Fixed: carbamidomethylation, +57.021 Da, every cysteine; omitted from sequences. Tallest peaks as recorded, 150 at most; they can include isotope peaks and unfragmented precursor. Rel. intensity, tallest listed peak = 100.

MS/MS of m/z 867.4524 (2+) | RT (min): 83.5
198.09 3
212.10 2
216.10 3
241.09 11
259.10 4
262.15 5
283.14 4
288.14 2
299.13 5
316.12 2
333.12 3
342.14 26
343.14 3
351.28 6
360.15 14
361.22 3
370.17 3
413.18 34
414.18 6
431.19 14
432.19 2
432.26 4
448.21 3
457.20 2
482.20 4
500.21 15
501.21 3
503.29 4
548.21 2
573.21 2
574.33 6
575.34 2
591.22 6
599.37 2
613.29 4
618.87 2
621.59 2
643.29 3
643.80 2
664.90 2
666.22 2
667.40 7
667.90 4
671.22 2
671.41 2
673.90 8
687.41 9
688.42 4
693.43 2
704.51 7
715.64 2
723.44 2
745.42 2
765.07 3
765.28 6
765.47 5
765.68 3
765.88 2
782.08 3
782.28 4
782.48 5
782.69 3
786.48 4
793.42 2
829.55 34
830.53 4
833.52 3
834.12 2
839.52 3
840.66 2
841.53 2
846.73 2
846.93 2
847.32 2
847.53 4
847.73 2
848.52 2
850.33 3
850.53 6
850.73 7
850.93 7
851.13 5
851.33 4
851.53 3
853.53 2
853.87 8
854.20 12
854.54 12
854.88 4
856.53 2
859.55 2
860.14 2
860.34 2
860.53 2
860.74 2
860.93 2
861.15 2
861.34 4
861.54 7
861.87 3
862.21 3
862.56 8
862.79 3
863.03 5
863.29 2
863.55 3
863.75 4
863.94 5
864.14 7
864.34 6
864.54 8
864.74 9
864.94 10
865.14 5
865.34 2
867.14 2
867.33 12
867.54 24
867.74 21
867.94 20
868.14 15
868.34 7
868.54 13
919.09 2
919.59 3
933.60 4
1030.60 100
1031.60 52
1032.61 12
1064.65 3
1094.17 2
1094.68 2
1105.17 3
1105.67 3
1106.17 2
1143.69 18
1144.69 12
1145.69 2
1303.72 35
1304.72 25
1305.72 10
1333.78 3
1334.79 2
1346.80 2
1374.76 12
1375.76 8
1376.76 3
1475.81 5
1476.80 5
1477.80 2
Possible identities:
#1 (carb)-SQTACLPFVLAAAVSR [99%]
Mass error: -1.6 ppm
Intensity explained: 47%
Precursor neutral mass: 1732.890 Da
Matched peaks: 241.09 (b_2-H2O) | 259.10 (b_2) | 262.15 (y_2) | 333.12 (int. TAC) | 342.14 (b_3-H2O) | 343.14 (b_3-H2O M+1) | 360.15 (b_3) | 361.22 (y_3) | 413.18 (b_4-H2O) | 414.18 (b_4-H2O M+1) | 431.19 (b_4) | 432.19 (b_4 M+1) | 432.26 (y_4) | 503.29 (y_5) | 573.21 (b_5-H2O) | 574.33 (y_6) | 575.34 (y_6 M+1) | 591.22 (b_5) | 687.41 (y_7) | 688.42 (y_7 M+1) | 786.48 (y_8) | 1030.60 (y_10) | 1031.60 (y_10 M+1) | 1032.61 (y_10 M+2) | 1143.69 (y_11) | 1144.69 (y_11 M+1) | 1145.69 (y_11 M+2) | 1303.72 (y_12) | 1304.72 (y_12 M+1) | 1305.72 (y_12 M+2) | 1374.76 (y_13) | 1375.76 (y_13 M+1) | 1376.76 (y_13 M+2) | 1475.81 (y_14) | 1476.80 (y_14 M+1) | 1477.80 (y_14 M+2)

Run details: Source organism: Homo sapiens. Experimental condition: strain: BT-474; material: cultured breast cancer cells; extract: full proteome, hydrophilic strong anion exchange fractionation; fraction: 1. The proteins underwent trypsin digestion. The experiment used HCD for fragmentation.